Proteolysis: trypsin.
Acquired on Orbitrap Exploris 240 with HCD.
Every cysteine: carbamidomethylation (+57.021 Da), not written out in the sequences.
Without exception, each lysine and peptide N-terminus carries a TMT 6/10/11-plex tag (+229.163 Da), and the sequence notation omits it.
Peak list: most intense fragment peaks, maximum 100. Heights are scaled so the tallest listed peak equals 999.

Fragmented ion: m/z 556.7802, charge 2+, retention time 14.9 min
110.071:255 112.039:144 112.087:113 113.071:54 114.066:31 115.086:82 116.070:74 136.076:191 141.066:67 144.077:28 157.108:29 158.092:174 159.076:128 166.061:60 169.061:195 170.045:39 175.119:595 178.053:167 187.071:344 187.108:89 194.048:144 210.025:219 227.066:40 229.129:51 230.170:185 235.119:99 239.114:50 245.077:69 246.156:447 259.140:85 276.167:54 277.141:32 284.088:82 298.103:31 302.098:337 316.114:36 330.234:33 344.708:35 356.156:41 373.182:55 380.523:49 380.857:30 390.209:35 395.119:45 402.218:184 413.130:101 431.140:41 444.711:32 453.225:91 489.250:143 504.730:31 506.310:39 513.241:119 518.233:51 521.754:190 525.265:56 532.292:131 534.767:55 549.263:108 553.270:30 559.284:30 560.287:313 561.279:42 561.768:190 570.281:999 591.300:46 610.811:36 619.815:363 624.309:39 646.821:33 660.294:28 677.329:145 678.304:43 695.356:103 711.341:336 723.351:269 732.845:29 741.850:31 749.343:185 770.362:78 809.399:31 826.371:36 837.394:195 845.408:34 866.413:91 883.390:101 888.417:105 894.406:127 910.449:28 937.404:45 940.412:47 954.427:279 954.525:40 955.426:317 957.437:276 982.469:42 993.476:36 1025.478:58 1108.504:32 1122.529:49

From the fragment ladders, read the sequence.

For precursor m/z 556.7802 and charge 2+: neutral mass 1111.546 Da.

y series, read from the C-terminus, starting from water plus a proton (19.018):
y1 175.119: +156.101 = R
y2 276.167: +101.048 = T
y3 390.209: +114.042 = N
y4 553.270: +163.061 = Y
y5 624.309: +71.039 = A
y6 711.341: +87.032 = S
y7 826.371: +115.030 = D
Final y -> MH+: 286.18 = G with the terminal +229.16

b fragments, read from the N-terminus, starting with one proton (1.007):
b2 402.218: +401.211 = a gap, perhaps D + G, after taking off the terminal +229.16
b3 489.250: +87.032 = S
b4 560.287: +71.037 = A
b5 723.351: +163.064 = Y
b6 837.394: +114.043 = N
Last b -> MH+ - H2O (whole peptide): 257.15 = a gap, perhaps R + T

The matching sequence is GDSAYNTR, which has a calculated mass of 1111.546 Da.

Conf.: 0.99
Peak assignments: y1 = 175.119; y6 = 711.341; b4 = 560.287; b5 = 723.351; b6 = 837.394; imm Y = 136.076; tag ion = 230.170; b2 = 402.218; y1-NH3 = 158.092; b3 = 489.250; a4 = 532.292; imm R-NH3 = 112.087; a5 = 695.356; y2-NH3 = 259.140; y3-NH3 = 373.182; y2 = 276.167; y5 = 624.309; y7 = 826.371; y3 = 390.209; y4²⁺ = 277.141; a6 = 809.399; y4 = 553.270; y1-H2O = 157.108